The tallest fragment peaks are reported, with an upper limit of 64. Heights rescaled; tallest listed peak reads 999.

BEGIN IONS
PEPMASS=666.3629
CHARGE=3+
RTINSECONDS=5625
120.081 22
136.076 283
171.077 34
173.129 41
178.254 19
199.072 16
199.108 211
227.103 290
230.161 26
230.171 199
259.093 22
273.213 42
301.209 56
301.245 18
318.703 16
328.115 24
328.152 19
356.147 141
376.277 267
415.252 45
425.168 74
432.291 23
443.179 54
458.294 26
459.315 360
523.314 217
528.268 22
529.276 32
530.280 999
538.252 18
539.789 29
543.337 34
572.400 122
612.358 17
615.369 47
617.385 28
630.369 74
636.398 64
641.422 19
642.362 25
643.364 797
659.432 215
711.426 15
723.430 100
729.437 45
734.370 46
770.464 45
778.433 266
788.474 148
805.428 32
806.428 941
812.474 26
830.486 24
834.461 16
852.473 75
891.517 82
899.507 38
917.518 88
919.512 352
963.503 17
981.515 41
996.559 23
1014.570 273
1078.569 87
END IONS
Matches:
1. [+229.1629]-ANDLYLPEESLM[+15.9949]K[+229.1629] (confidence 0.99)
Mods: a TMT 6/10/11-plex tag on the N-terminus, oxidation on M12 and a TMT 6/10/11-plex tag on K13; Elemental formula: C83[13C]8H147N17[15N]2O28S; Calculated mass: 1996.0593 Da; Matched intensity: 89%; Bond coverage: 12 of 12; Protein's organism: Desulfitobacterium hafniense; Precursor neutral mass: 1996.067 Da; Residues the ladder does not order: none
Peak identities:
| m/z | ion |
|---|---|
| 530.280 | b3 |
| 806.428 | b5 |
| 643.364 | b4 |
| 459.315 | y2-CH4SO |
| 919.512 | b6 |
| 227.103 | PE internal |
| 136.076 | imm. Y |
| 1014.570 | y7-CH4SO |
| 376.277 | y1 |
| 778.433 | a5 |
| 523.314 | y2 |
| 659.432 | y4-CH4SO |
| 199.108 | PE-CO internal |
| 230.171 | tag ion |
| 788.474 | y5-CH4SO |
| 356.147 | PEE internal |
| 572.400 | y3-CH4SO |
| 723.430 | y4 |
| 917.518 | y6-CH4SO |
| 1078.569 | y7 |
| 891.517 | a6 |
| 852.473 | y5 |
| 636.398 | y3 |
| 301.209 | b1 |
| 443.179 | PEES internal |
| 615.369 | a4 |
| 415.252 | b2 |
| 273.213 | a1 |
| 981.515 | y6 |
| 539.789 | y7 2+ |
| 259.093 | EE internal |
| 963.503 | y6-H2O |
| 318.703 | y3 2+ |
| 834.461 | y5-H2O |

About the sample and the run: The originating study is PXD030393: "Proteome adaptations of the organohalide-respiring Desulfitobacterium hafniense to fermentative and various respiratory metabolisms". Sample origin: Desulfitobacterium hafniense DCB-2. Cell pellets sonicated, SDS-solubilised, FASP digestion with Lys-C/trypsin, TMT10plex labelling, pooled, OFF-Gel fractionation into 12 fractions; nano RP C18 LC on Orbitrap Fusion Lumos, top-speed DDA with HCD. Conditions of this sample: strain: DCB-2; material: cells; extract: OFF-Gel peptide fraction; fraction: 01. Proteins were proteolysed with trypsin. The instrument in this experiment was Orbitrap Fusion Lumos; ions were fragmented by HCD.